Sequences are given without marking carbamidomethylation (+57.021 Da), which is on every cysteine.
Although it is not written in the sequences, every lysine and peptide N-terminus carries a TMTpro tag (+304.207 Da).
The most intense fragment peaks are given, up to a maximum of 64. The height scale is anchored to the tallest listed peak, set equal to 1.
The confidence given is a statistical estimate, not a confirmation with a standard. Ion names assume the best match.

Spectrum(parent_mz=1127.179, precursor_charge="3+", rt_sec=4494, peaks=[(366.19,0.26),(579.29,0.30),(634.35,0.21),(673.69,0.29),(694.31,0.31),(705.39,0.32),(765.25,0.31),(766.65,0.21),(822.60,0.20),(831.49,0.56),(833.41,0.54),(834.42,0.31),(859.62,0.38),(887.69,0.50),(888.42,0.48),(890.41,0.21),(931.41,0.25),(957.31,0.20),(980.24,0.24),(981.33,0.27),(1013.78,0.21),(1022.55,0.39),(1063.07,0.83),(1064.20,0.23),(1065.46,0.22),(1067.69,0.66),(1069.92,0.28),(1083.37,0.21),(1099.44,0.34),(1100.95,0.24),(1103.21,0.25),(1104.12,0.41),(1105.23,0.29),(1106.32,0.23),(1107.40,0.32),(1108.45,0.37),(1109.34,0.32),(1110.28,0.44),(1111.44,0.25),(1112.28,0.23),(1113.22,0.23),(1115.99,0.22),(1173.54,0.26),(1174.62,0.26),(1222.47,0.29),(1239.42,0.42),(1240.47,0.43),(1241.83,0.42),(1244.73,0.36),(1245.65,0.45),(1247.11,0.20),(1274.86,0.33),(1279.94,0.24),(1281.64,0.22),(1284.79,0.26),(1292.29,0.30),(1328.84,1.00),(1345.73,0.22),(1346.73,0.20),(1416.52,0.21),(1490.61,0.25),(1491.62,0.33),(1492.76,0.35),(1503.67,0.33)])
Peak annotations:
  579.29 y5
  634.35 b3
  705.39 b4
  833.41 b5
  834.42 b5 13C
  887.69 b15^2
  890.41 b6
  931.41 b16^2
  980.24 y9
  1099.44 b19^2
  1104.12 y21^2
  1173.54 b9
  1222.47 y12-17
  1239.42 y12
  1245.65 y24^2
  1345.73 b11
  1346.73 b11 13C
  1416.52 b12
Peptide call: ESLAQGPDAATADELSS(ph)LGSDSEANGFAER (uncertain); else ESLAQGPDAATADELS(ph)SLGSDSEANGFAER (uncertain)
Too few site-determining ions to place the modification firmly.
Source protein: TBC1 domain family member 10A (Tbc1d10a, P58802)
Protein's organism: Mus musculus

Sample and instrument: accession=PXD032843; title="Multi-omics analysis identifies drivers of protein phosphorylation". Sample origin: Mus musculus. Experimental condition: strain: Collaborative Cross strains (mixed in multiplex); material: kidney; treatment: fasted 6 hours; extract: Fe-NTA phosphopeptide enrichment; multiplexed samples: male and female mice of 58 Collaborative Cross strains plus pooled reference. Protein cleavage by trypsin. The technique used to fragment the peptides was CID. Fragment tolerance: 0.5 m/z.